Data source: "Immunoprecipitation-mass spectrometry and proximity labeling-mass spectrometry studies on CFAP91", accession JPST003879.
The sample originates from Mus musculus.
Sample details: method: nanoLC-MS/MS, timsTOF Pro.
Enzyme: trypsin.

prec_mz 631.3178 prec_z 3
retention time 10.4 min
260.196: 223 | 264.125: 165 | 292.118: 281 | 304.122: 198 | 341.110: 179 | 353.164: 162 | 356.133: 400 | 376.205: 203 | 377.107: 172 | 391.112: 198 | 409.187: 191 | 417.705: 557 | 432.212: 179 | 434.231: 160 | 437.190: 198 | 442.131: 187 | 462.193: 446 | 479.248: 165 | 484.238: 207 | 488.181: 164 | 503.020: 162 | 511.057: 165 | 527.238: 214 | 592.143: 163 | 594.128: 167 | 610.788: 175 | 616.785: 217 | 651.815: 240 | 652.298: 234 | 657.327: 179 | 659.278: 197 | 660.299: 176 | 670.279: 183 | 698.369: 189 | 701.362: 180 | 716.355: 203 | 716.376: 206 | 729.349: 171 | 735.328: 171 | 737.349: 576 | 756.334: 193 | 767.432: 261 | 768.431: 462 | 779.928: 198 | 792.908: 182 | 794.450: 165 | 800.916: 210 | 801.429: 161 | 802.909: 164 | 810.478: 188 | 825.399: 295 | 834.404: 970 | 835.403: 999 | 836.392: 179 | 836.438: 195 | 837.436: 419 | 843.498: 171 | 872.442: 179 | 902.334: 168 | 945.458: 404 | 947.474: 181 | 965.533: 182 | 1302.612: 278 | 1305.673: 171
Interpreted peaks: {"y2": 260.196, "y6": 737.349, "y7": 834.404, "y7^2+": 417.705, "y8": 947.474, "y11": 1302.612, "y11^2+": 651.815, "y14^2+": 800.916, "y15^2+": 836.438, "b8": 945.458, "y7-NH3^2+": 409.187, "int. KPEE": 484.238, "int. PTC[Carbamidomethyl]E": 488.181, "y7 13C": 835.403}
Best candidate: [Carbamidomethyl]-YAGLKPEELPTC[Carbamidomethyl]ESLK
Assignment confidence: 0.40
Measured neutral mass: 1890.932 Da